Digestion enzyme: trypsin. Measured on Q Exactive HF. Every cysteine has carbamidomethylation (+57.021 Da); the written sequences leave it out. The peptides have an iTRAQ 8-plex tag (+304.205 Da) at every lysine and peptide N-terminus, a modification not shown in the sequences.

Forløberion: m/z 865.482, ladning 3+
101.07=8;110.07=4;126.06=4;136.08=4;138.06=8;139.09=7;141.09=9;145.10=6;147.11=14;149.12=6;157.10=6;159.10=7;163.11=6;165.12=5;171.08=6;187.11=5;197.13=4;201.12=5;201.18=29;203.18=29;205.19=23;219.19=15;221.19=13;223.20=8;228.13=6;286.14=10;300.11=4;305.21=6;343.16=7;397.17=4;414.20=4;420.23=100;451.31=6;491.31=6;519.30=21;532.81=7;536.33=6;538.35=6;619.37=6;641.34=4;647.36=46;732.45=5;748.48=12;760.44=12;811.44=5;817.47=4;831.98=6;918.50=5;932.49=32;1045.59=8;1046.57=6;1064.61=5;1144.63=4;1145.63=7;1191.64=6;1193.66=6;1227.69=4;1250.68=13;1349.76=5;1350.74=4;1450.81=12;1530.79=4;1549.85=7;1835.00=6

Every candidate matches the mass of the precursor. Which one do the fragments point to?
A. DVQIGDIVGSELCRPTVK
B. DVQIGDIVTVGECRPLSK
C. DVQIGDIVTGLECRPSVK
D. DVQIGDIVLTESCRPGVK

The answer is B. Count of matched b and y ions: 15 for A, 19 for B, 13 for C and 12 for D.

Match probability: 99%
Fragment ions: Q immonium = 101.07, internal VG = 157.10, internal VT = 201.12, internal VQ = 228.13, internal IGD = 286.14, internal QIGD = 414.20, b1 = 420.23, y1 = 451.31, a2 = 491.31, b2 = 519.30, y6^2+ = 532.81, y2 = 538.35, a3 = 619.37, b3 = 647.36, a4 = 732.45, y4 = 748.48, b4 = 760.44, b5 = 817.47, y12^2+ = 831.98, b6 = 932.49, b7 = 1045.59, y6 = 1064.61, y7 = 1193.66, b9-H2O = 1227.69, y8 = 1250.68, y9 = 1349.76, y10 = 1450.81, y11 = 1549.85, y14 = 1835.00